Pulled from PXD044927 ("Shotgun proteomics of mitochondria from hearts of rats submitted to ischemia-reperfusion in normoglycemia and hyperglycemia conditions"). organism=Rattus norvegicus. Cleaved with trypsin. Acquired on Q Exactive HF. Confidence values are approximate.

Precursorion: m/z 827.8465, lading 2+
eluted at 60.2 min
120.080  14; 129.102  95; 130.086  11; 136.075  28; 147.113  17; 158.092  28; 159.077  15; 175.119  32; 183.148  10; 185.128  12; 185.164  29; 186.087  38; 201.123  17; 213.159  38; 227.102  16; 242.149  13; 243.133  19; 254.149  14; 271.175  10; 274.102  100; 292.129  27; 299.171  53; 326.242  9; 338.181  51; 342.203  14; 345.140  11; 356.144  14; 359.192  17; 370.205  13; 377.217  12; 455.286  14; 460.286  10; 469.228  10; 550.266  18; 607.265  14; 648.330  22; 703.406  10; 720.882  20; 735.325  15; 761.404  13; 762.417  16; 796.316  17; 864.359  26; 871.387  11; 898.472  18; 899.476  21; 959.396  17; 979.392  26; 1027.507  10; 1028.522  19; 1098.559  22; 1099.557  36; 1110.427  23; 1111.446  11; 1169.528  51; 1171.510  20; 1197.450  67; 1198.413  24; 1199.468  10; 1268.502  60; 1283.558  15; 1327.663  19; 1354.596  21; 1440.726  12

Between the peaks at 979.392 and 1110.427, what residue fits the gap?
For a gap of 131.035, the match is methionine (M), with residue mass 131.040.

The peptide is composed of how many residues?
14 residues in total.

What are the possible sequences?
TGDIASMDEQGFC(nem)R
Reliability: high

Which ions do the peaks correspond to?
Imm-F = 120.08; y(1)-NH3 = 158.09; b(2) = 159.08; y(1) = 175.12; b(3) = 274.10; y(4) = 607.27; y(5) = 735.33; y(6) = 864.36; y(7) = 979.39; y(8) = 1110.43; y(9) = 1197.45; y(10) = 1268.50

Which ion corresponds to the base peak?
m/z 274.102 is assigned as b(3), that is, the first 3 residues (TGD), charge 1+.

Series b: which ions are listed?
b2 and b3.